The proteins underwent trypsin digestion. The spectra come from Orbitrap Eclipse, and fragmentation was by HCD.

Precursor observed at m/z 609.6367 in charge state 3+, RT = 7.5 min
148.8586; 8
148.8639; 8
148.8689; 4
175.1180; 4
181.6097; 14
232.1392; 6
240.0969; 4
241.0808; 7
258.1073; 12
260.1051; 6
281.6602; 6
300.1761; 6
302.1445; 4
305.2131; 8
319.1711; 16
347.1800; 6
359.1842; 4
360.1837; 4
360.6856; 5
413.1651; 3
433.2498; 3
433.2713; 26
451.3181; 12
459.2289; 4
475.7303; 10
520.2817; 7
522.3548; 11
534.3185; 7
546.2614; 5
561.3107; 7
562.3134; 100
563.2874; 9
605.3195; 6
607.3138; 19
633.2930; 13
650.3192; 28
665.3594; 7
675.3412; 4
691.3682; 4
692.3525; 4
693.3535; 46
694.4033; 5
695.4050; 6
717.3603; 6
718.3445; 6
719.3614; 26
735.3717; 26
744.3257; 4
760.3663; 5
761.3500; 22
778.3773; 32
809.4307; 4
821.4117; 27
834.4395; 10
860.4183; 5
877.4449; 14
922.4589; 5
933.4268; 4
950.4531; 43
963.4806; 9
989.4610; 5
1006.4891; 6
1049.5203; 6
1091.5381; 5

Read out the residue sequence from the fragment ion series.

Given a precursor m/z of 609.6367 and a charge of 3+, the neutral mass equals 1825.888 Da.

y series from the C-terminal end, starting value H2O + H+ (19.018):
y1 175.1180: +156.1002 = R
y2 232.1392: +57.0212 = G
y3 319.1711: +87.0319 = S
y5 563.2874: +244.1163 = a mass that would fit F + P, or L/I + M
y6 650.3192: +87.0318 = S
y7 778.3773: +128.0581 = Q
y8 877.4449: +99.0676 = V
y9 1006.4891: +129.0442 = E
MH+ minus the last y ion: 820.41 = a gap of unknown composition

b series | from N-terminus | start H+ (1.007):
b1 433.2713: +432.2640 = Q with the terminal +304.21
b2 562.3134: +129.0421 = E
b3 693.3535: +131.0401 = M
b4 821.4117: +128.0582 = Q
b5 950.4531: +129.0414 = E
b6 1049.5203: +99.0672 = V

The steps fix (tmtpro)-QEMQEVQS[gap 244.1163]SGR, where a mass stands for residues that they leave open.

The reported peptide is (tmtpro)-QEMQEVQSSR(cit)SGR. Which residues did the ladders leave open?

SR(cit) weighs 244.117, for the gap of 244.1163.
Total: 1825.891 Da calculated, 1825.888 Da from the precursor.

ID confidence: probable, 90%
What each peak is: 175.1180 -> y1+; 232.1392 -> y2+; 319.1711 -> y3+; 563.2874 -> y5+; 650.3192 -> y6+; 778.3773 -> y7+; 877.4449 -> y8+; 1006.4891 -> y9+; 633.2930 -> y11++; 433.2713 -> b1+; 562.3134 -> b2+; 693.3535 -> b3+; 821.4117 -> b4+; 950.4531 -> b5+; 1049.5203 -> b6+; 302.1445 -> y3-NH3+; 459.2289 -> y4-NH3+; 546.2614 -> y5-NH3+; 760.3663 -> y7-H2O+; 761.3500 -> y7-NH3+; 860.4183 -> y8-NH3+; 989.4610 -> y9-NH3+; 675.3412 -> b3-H2O+; 933.4268 -> b5-NH3+; 534.3185 -> a2+; 665.3594 -> a3+; 922.4589 -> a5+; 240.0969 -> QE-H2O internal; 258.1073 -> QE internal; 260.1051 -> MQ internal; 305.2131 -> cleaved tag